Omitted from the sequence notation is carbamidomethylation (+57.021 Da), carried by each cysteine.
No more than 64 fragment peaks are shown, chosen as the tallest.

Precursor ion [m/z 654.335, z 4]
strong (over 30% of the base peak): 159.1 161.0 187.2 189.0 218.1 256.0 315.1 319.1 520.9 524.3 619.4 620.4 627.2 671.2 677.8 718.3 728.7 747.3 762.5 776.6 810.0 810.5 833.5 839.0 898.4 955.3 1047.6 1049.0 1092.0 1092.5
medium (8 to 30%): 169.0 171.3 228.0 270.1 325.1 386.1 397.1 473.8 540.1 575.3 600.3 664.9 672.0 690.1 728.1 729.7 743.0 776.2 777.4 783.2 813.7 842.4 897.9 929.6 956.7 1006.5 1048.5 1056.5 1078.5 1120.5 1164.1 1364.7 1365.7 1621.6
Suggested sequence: VSTSGSSVDSSKKTSESKNVGSTGVAK - 99%
Calculated monoisotopic mass: 2613.3093 Da; Cleavages seen: 12 of 26; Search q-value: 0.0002; From protein: Mediator of RNA polymerase II transcription subunit 1 (MED1, Q15648); Precursor neutral mass: 2613.311 Da
Fragment assignments: a2 159.1, b2-H2O 169.0, b2 187.2, y2 218.1, b3-H2O 270.1, y11(2+) 524.3, y7 619.4, y7 M+1 620.4, y8 718.3, y22(3+) 728.7, y15(2+) or y23(3+) 747.3, y24(3+) 776.6, y18(2+) 898.4, y19(2+) 955.3, y11 1047.6, y21(2+) 1049.0, y22(2+) 1092.0, y23(2+) 1120.5, y24(2+) 1164.1, y14 1364.7

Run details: Source species: Homo sapiens. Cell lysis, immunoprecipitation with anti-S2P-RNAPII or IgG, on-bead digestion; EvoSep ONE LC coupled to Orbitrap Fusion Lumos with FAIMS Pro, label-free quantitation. Peptides were generated by digestion with trypsin. These are HCD spectra acquired on Orbitrap Fusion Lumos. The fragment scans are low resolution (about ±0.5 m/z).